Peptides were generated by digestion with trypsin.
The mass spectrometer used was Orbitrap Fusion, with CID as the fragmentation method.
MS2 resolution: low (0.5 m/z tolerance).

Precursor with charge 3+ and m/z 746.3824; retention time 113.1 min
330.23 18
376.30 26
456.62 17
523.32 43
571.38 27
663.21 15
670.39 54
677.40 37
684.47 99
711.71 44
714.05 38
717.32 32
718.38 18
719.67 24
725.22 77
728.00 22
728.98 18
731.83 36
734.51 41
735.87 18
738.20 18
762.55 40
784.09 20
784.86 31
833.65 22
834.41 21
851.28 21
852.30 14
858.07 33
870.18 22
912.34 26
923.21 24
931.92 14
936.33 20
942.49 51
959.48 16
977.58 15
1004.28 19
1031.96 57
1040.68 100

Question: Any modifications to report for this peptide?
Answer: Yes, specifically a TMT 6/10/11-plex tag on the N-terminus, oxidation on M13 and a TMT 6/10/11-plex tag on K14.

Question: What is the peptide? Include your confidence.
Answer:
  (tmt)-YQLQSQENFEAFM(ox)K(tmt) - very high, 99%

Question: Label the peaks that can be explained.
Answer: y1 = 376.30; y2 = 523.32; y3 = 670.39; b9^2 = 684.47; y10^2 = 738.20; b4 = 762.55; b11^2 = 784.86; b12^2 = 858.07; y13^2 = 923.21; b13^2 = 931.92; b6-18 = 959.48; b6 = 977.58

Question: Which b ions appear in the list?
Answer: b4, b6, b9, b11, b12 and b13.

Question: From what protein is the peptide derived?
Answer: Fatty acid-binding protein, liver (FABP1, P07148), residues 7 to 20.

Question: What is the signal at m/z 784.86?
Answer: The peak at m/z 784.86 comes from b11^2, that is, the first 11 residues (YQLQSQENFEA), charge 2+.

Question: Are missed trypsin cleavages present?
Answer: No site was missed.